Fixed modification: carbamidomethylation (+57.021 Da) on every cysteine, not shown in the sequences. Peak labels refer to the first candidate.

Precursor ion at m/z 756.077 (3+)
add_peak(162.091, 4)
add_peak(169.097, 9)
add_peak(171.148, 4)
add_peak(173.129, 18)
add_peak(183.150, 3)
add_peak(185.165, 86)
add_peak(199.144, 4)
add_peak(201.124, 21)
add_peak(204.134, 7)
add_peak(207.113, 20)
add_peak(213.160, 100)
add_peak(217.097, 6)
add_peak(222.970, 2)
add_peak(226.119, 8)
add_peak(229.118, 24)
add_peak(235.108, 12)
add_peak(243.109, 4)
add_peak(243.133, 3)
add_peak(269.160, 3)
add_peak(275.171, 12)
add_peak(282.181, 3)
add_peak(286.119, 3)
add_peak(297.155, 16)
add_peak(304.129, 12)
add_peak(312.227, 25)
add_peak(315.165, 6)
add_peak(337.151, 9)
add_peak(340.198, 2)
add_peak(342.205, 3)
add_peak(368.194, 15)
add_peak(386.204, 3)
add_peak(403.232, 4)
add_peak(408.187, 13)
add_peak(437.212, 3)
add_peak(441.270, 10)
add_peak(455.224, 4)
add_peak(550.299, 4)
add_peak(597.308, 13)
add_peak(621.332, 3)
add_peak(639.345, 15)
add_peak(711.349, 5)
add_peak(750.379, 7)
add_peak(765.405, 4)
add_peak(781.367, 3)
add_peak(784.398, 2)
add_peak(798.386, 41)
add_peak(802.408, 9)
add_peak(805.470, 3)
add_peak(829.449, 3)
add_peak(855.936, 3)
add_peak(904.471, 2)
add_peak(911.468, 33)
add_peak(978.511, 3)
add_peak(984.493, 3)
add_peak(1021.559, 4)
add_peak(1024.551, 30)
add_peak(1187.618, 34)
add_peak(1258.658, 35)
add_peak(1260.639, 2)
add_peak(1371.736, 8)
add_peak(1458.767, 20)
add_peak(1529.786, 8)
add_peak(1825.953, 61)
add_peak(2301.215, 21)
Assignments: {"204.13": "y2", "275.17": "y3", "403.23": "y4", "597.31": "y6", "711.35": "y7", "798.39": "y8", "911.47": "y9", "1024.55": "y10", "1187.62": "y11", "1258.66": "y12", "1371.74": "y13", "1458.77": "y14", "765.41": "y15++", "1825.95": "y19", "213.16": "b2", "312.23": "b3", "441.27": "b4", "386.20": "y4-NH3", "904.47": "y19-H2O++", "185.17": "a2", "169.10": "internal PA", "171.15": "internal VV-CO", "173.13": "internal SL-CO", "199.14": "internal VV", "201.12": "internal SL", "207.11": "internal AY-CO", "226.12": "internal PAG", "229.12": "internal VE", "235.11": "internal AY", "297.16": "internal PAGA", "315.17": "internal LSN", "368.19": "internal PAGAA", "455.22": "internal PAGAAS"}
Peptide call: LVVEPAGAASLAYLLSNGHQAGK
Confidence in the match: very strong
PTMs: none | Calculated monoisotopic mass: 2265.2117 Da | Bonds covered: 16 of 22 | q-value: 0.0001 | Species: Nitrososphaera viennensis | Residues the ladder does not order: L1-V2, P5-A8, G18-H19, G22-K23

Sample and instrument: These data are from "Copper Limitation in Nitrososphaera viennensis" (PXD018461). Source species: Nitrososphaera viennensis EN76. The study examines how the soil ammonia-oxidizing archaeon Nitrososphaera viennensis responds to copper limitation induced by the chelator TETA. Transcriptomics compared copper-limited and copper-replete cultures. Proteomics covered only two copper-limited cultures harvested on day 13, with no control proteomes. Experimental condition: strain: EN76; material: cells; treatment: copper limitation (TETA chelator); time: 13 days; extract: TRIzol protein extract. The protease used was trypsin. For these measurements the instrument was Q Exactive Plus. Fragment m/z values are singly charged equivalents where a charge could be assigned, and as recorded otherwise.